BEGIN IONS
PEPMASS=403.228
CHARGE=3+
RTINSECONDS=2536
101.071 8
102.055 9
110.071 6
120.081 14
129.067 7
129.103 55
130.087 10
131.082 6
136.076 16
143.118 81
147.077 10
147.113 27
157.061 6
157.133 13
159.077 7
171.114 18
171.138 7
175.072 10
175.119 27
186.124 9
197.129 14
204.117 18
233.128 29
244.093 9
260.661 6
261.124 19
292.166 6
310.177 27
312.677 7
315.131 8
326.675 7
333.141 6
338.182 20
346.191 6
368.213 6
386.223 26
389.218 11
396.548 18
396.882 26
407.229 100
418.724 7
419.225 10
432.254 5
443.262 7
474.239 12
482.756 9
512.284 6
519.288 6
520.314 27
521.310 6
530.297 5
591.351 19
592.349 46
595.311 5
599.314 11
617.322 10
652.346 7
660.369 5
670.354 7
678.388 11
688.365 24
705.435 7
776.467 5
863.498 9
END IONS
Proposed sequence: GKGISSSALPYK
Estimated confidence: 99%
Modified residues: none | Calculated mass: 1206.6608 Da | Intensity explained: 44% | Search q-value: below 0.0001 | Order not shown by the fragments: G1-K2, G3-S5
Interpreted peaks: 129.103 (y1-H2O); 130.087 (y1-NH3); 136.076 (Y immonium); 147.077 (y2-NH3²⁺); 147.113 (y1); 186.124 (b2); 204.117 (y3²⁺); 260.661 (y4²⁺); 292.166 (y2-H2O); 310.177 (y2); 333.141 (SSSA internal); 389.218 (y3-H2O); 407.229 (y3); 443.262 (b5); 512.284 (b6-H2O); 520.314 (y4); 530.297 (b6); 591.351 (y5); 599.314 (b7-H2O); 617.322 (b7); 660.369 (y6-H2O); 670.354 (b8-H2O); 678.388 (y6); 688.365 (b8)

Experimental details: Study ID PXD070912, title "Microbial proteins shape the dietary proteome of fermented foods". Experimental condition: material: tempeh; extract: SDS lysate, S-Trap tryptic peptides. The proteins had been digested by trypsin. Measured on Orbitrap Exploris 480 (HCD).